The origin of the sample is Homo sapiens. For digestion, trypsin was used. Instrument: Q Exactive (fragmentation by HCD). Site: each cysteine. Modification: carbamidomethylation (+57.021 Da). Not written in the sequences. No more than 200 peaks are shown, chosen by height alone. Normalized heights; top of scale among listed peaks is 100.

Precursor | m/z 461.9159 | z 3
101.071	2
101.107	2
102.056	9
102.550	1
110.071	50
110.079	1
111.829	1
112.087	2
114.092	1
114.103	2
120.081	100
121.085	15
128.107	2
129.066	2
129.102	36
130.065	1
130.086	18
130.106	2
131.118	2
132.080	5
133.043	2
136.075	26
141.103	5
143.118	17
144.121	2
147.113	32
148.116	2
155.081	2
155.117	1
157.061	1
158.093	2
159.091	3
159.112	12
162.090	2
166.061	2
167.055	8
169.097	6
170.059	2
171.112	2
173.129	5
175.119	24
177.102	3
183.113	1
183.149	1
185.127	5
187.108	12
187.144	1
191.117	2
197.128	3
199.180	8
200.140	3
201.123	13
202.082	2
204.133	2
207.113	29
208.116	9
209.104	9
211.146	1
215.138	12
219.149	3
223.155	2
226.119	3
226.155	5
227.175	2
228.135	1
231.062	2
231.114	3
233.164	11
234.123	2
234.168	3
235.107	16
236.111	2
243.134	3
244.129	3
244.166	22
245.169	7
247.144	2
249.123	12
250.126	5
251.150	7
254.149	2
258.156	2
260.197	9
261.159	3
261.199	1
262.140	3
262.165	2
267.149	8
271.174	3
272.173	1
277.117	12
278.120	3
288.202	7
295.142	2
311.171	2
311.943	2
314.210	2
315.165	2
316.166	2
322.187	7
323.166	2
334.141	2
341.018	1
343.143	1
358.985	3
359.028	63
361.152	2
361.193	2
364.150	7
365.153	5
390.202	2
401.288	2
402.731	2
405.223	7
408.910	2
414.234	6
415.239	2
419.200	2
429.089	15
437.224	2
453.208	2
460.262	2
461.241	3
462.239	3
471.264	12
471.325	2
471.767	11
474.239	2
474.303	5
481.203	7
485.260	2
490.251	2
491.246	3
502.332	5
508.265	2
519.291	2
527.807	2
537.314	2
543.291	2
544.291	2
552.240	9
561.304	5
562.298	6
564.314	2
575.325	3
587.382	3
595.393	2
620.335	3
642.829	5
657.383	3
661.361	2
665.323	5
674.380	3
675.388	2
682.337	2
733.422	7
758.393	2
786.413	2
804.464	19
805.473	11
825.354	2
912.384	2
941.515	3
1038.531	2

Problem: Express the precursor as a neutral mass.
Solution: 1382.726 Da = 3 × (m/z − 1.00728).

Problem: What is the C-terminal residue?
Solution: The residue is lysine (K).

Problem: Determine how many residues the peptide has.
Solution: 12 amino acid residues.

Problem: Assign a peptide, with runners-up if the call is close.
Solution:
1. VDDIHAICSLLK (0.99)

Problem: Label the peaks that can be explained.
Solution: 101.107 (imm. K), 110.071 (imm. H), 129.102 (y1-H2O), 130.086 (y1-NH3), 130.106 (y1-H2O isotope), 133.043 (imm. C(cam)), 147.113 (y1), 148.116 (y1 isotope), 187.108 (a2), 187.144 (y3^2), 260.197 (y2), 261.199 (y2 isotope), 322.187 (internal IHA), 343.143 (internal ICS-H2O), 361.152 (internal ICS), 402.731 (y7^2), 471.264 (y8^2), 471.767 (y8^2 isotope), 474.239 (internal ICSL), 481.203 (internal DDIH), 519.291 (y9-NH3^2), 527.807 (y9^2), 620.335 (y5), 642.829 (y11^2), 733.422 (y6), 804.464 (y7), 805.473 (y7 isotope), 941.515 (y8)

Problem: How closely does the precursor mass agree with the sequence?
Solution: Against the calculated m/z of 461.9149, the error is +2.2 ppm.

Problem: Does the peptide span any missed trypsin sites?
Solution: No site was missed.